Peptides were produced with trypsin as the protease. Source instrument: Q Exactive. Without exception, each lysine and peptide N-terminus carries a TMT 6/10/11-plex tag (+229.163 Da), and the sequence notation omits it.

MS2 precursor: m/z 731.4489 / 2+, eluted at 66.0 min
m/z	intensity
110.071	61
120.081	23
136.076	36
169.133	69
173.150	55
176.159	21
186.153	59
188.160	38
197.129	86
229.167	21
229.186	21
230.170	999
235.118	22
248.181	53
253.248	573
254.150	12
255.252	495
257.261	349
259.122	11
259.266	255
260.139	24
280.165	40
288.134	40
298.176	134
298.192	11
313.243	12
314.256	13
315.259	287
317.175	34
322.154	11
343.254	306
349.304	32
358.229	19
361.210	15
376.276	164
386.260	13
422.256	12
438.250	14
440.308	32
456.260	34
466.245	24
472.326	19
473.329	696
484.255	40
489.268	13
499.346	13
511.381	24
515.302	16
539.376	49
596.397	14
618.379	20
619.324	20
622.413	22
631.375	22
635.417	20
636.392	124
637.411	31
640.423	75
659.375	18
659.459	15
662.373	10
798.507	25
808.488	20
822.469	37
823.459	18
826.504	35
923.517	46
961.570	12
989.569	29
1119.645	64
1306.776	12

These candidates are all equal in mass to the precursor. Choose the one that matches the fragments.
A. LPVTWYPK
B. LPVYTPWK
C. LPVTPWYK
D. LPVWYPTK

LPVTWYPK, choice A. Matched b and y ions stand at 12 for A, 6 for B, 8 for C and 6 for D.

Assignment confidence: 0.99
Peak assignments: 136.076 -> immonium Y | 230.170 -> tag ion | 280.165 -> internal PVT-18 | 298.176 -> internal PVT | 315.259 -> a1 | 343.254 -> b1 | 376.276 -> y1 | 440.308 -> b2 | 473.329 -> y2 | 484.255 -> internal PVTW | 511.381 -> a3 | 539.376 -> b3 | 618.379 -> y3-18 | 622.413 -> b4-18 | 636.392 -> y3 | 640.423 -> b4 | 798.507 -> a5 | 808.488 -> b5-18 | 822.469 -> y4 | 826.504 -> b5 | 923.517 -> y5 | 961.570 -> a6 | 989.569 -> b6 | 1119.645 -> y7